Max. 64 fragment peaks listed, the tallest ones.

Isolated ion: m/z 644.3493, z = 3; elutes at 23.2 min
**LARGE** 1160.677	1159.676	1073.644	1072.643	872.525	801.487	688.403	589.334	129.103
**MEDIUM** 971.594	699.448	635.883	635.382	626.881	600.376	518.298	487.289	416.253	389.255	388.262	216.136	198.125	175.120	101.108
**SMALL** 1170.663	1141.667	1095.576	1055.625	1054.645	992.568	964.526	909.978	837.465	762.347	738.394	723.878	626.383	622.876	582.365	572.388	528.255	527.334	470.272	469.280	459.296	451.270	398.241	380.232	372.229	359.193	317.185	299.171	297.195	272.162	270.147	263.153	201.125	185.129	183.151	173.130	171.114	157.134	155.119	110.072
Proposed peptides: {"LAGMIGMHGAPAANHLLTR": 0.40}
Assignments: y1 at 175.120, y3 at 389.255, y9 at 992.568, b2 at 185.129, y3-NH3 at 372.229, a2 at 157.134, immonium H at 110.072
Apparently also in the isolation window: KSTVALVAETLR (2+, m/z 644.39): b2 at 216.136, b3 at 317.185, b4 at 416.253, b5 at 487.289, y5 at 589.334, b6 at 600.376, y6 at 688.403, y7 at 801.487, y8 at 872.525, y9 at 971.594, y10 at 1072.643, y11 at 1159.676

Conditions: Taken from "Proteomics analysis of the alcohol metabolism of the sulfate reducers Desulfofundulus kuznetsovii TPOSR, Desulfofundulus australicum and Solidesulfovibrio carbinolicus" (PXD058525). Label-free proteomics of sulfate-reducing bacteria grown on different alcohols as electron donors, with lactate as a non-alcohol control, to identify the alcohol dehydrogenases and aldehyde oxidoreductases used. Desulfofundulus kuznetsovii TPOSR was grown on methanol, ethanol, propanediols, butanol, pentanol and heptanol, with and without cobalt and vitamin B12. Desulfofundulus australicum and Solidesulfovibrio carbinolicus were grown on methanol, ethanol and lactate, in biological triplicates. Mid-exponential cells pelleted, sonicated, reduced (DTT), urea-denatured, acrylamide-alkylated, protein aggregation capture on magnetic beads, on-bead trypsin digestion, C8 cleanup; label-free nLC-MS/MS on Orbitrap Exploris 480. Recorded for this sample: material: cells; genotype: wild type; treatment: electron donor: ethanol; dose: 20 mM; medium: sulfate basal medium with cobalt and vitamin B12; time: mid-exponential phase. Digestion of the proteins employed trypsin. Spectra were acquired by HCD fragmentation; the instrument was Orbitrap Exploris 480.